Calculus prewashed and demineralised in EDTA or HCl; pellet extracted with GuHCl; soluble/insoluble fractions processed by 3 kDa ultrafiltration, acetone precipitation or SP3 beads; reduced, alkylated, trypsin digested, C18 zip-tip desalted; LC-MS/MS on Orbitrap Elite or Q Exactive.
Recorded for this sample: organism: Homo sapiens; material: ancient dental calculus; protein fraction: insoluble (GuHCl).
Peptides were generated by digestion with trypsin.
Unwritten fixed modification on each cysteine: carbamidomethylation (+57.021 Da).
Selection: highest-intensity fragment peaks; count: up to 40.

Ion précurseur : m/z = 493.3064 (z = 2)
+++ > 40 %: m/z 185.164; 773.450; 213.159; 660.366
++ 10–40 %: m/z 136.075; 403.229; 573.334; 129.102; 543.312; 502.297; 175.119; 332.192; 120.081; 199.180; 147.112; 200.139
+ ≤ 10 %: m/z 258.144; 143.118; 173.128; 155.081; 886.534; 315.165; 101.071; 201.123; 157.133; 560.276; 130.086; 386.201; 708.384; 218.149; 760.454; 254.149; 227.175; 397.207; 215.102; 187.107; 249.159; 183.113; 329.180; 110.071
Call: VLLSAVANAK (prob. 0.99)
Modifications: none | Molecular formula: C44H80N12O13 | Calculated mass: 984.5968 Da | Error: +1.5 ppm | Explained intensity: 75% | Bond coverage: 9 of 9 | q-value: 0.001
Peak labels: y1+ +K 147.112 | y2+ +A 218.149 | y3+ +N 332.192 | y4+ +A 403.229 | y5+ +V 502.297 | y6+ +A 573.334 | y7+ +S 660.366 | y8+ +L 773.450 | y9+ +L 886.534 | b2+ +VL 213.159 | y1-H2O+ 129.102 | y1-NH3+ 130.086 | y2-H2O+ 200.139 | y2-NH3+ 201.123 | y3-NH3+ 315.165 | y4-NH3+ 386.201 | a2+ 185.164 | int(LL-CO) 199.180 | int(LL) 227.175 | int(SAV) 258.144 | int(SAVA) 329.180